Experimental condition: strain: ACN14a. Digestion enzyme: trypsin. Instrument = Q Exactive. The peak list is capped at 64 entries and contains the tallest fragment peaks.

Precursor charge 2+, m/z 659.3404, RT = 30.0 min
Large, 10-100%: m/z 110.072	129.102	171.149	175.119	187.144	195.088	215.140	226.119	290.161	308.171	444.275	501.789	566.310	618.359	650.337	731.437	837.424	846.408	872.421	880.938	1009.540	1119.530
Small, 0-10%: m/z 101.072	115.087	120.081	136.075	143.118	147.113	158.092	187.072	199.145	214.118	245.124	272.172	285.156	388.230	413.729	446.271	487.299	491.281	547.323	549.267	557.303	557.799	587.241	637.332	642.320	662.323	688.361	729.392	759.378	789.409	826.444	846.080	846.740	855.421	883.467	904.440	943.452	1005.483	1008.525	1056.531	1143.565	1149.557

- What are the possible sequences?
  - ADEDRLATALSR (99%)

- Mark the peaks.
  {"y1+": 175.12, "y4+": 446.27, "y5+": 547.32, "y6+": 618.36, "y7+": 731.44, "y8++": 444.28, "y9++": 501.79, "y10++": 566.31, "b2+": 187.07, "b5+": 587.24, "b8+": 872.42, "b9+": 943.45, "b10+": 1056.53, "b11+": 1143.57, "y1-NH3+": 158.09, "y2-NH3+": 245.12, "y10-H2O++": 557.30, "y10-NH3++": 557.80, "prec-H2O++": 650.34}